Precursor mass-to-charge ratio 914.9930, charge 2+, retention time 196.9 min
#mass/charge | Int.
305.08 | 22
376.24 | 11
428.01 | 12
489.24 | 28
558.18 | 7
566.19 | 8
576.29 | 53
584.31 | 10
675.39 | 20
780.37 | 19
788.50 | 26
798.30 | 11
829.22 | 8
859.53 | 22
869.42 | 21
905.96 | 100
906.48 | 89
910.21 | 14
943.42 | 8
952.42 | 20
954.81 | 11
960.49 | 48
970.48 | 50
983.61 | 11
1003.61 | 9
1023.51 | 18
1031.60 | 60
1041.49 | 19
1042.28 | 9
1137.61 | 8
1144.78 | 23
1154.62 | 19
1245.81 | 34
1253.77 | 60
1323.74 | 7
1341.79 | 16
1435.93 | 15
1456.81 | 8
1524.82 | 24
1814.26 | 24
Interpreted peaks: [(305.08, "y3"), (376.24, "y4"), (428.01, "b5"), (489.24, "y5"), (558.18, "y6-H2O"), (566.19, "b7-H2O"), (576.29, "y6"), (584.31, "b7"), (675.39, "y7"), (780.37, "b9-H2O"), (788.50, "y8"), (798.30, "b9"), (829.22, "y18++"), (859.53, "y9"), (869.42, "b10"), (905.96, "precursor-H2O++"), (943.42, "y10-NH3"), (952.42, "b11-H2O"), (960.49, "y10"), (970.48, "b11"), (1023.51, "b12-H2O"), (1031.60, "y11"), (1041.49, "b12"), (1137.61, "b13-NH3"), (1144.78, "y12"), (1154.62, "b13"), (1245.81, "y13"), (1253.77, "b14"), (1323.74, "b15-NH3"), (1524.82, "b17")]
Best candidate: DGPSAGVTIATALVSLATGK
Certainty: near certain
Modified residues: none | Formula: C79H137N21O28 | Theoretical neutral mass: 1827.9942 Da | Precursor error: -12.4 ppm | Backbone bonds with an ion: 13 of 19 | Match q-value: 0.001 | From protein: Lon protease (lon4, K0NB07) | Protein's organism: Desulfobacula toluolica | Observed mass: 1827.971 Da | Residues the ladder does not order: D1-G2, P3-A5, G6-V7, T18-K20

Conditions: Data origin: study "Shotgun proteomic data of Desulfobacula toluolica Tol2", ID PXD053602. The material is from Desulfobacula toluolica Tol2. Sample conditions: strain: Tol2; material: cells. The peptides come from proteins digested with trypsin. MS/MS acquired on Bruker Daltonics amaZon series. Fragment masses are of low resolution, good to about 0.5 m/z.